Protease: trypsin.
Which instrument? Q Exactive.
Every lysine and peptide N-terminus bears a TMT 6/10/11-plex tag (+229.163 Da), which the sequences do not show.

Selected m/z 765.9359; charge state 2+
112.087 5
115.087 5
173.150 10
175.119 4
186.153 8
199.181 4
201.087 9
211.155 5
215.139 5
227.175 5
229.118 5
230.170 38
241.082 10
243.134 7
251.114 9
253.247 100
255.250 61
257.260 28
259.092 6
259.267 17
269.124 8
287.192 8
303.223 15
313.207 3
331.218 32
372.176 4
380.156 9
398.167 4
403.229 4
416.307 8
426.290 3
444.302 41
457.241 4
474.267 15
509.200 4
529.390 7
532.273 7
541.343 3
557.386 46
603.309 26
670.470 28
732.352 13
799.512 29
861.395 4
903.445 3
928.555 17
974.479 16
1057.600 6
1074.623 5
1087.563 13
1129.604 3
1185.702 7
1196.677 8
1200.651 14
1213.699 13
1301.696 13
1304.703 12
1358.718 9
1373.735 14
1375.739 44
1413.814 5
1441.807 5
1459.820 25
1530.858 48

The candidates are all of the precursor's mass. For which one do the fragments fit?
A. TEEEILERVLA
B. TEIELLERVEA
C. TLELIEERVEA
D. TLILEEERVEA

Option D, TLILEEERVEA.

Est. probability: 0.99
Interpreted peaks: 474.267 (y4); 603.309 (y5 +E); 732.352 (y6 +E); 861.395 (y7 +E); 974.479 (y8 +L); 1087.563 (y9 +I); 1200.651 (y10 +L); 331.218 (b1 +T); 444.302 (b2 +L); 557.386 (b3 +I); 670.470 (b4 +L); 799.512 (b5 +E); 928.555 (b6 +E); 1057.600 (b7 +E); 1213.699 (b8 +R); 1441.807 (b10 +VE); 201.087 (y2-H2O); 457.241 (y4-NH3); 426.290 (b2-H2O); 1196.677 (b8-NH3); 303.223 (a1); 416.307 (a2); 529.390 (a3); 1185.702 (a8); 1413.814 (a10); 1530.858 (prec); 372.176 (internal LEE); 112.087 (imm(R-NH3)); 230.170 (cleaved tag)